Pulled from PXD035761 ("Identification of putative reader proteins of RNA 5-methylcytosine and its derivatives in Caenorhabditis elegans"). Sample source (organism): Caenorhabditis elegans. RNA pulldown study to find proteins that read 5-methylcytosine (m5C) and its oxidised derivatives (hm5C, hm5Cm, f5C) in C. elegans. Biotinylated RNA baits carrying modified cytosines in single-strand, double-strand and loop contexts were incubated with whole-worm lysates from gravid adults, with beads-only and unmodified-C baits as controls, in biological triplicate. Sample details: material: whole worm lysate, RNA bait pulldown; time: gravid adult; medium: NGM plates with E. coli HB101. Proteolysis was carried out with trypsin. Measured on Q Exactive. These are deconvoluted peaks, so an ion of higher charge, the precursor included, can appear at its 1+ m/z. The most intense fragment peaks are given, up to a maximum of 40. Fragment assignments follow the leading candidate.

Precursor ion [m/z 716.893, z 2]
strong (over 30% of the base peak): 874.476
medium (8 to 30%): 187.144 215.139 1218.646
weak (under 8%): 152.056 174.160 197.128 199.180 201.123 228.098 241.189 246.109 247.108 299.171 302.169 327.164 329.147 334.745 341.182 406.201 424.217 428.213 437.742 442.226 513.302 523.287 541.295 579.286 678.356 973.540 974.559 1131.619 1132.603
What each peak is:
- y5+, 579.286
- y6+, 678.356
- y8+, 874.476
- y8++, 437.742
- y9+, 973.540
- y11+, 1131.619
- y12+, 1218.646
- b2+, 215.139
- b3+, 302.169
- b2-H2O+, 197.128
- b4-H2O+, 341.182
- b5-H2O+, 442.226
- b6-H2O+, 541.295
- a2+, 187.144
- int(LS), 201.123
- int(SGT-H2O), 228.098
- int(SGT), 246.109
Sequences that fit:
- TLSGTVPVVGYSPR	high, 90%
Calculated mass: 1431.7722 Da
Share of listed intensity explained: 85%
Backbone bonds with an ion: 6 of 13
Protein match: Zinc finger protein ztf-7 (ztf-7, Q20448)
Position in protein: 170-183
Organism: Caenorhabditis elegans
Precursor neutral mass: 1431.771 Da
Residues whose order the peaks leave open: T1-L2, G4-T5, P7-V8, G10-R14